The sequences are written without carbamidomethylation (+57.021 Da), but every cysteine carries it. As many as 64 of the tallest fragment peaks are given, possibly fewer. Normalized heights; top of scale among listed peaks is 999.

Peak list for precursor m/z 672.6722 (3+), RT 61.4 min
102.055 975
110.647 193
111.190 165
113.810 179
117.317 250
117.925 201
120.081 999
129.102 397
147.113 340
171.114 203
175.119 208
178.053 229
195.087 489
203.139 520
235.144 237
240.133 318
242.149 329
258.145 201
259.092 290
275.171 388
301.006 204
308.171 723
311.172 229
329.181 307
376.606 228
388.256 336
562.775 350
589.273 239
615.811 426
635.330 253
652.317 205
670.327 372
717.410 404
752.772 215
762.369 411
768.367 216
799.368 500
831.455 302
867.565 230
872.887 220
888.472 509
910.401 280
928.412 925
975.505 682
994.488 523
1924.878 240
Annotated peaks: 147.113 = y_1 | 275.171 = y_2 | 388.256 = y_3 | 717.410 = y_6 | 831.455 = y_7 | 888.472 = y_8 | 975.505 = y_9 | 195.087 = b_2 | 308.171 = b_3 | 670.327 = b_6 | 799.368 = b_7 | 928.412 = b_8 | 129.102 = y_1-H2O | 258.145 = y_2-NH3 | 652.317 = b_6-H2O | 910.401 = b_8-H2O | 242.149 = int(IQ) | 259.092 = int(EE) | 102.055 = Imm-E | 120.081 = Imm-F
Matches:
  GHLFSQEELSGNSELIQK [99%]
Modifications: none
Chemical formula: C87H138N24O31
Calculated mass: 2014.9960 Da
Explained intensity: 58%
Backbone bonds with an ion: 12 of 17
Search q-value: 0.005
Measured neutral mass: 2014.995 Da
Stretches of unproven order: G1-H2, F4-Q6, S13-L15

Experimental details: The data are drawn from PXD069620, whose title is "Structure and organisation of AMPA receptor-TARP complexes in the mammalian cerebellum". Biological source: Sus scrofa domesticus. Sample details: material: cerebellar synaptosome AMPA receptor complexes; treatment: GluA4 nanobody (Nb74) pull-down. The digestion used trypsin. Tandem mass spectra were obtained on Q Exactive Plus by means of HCD fragmentation.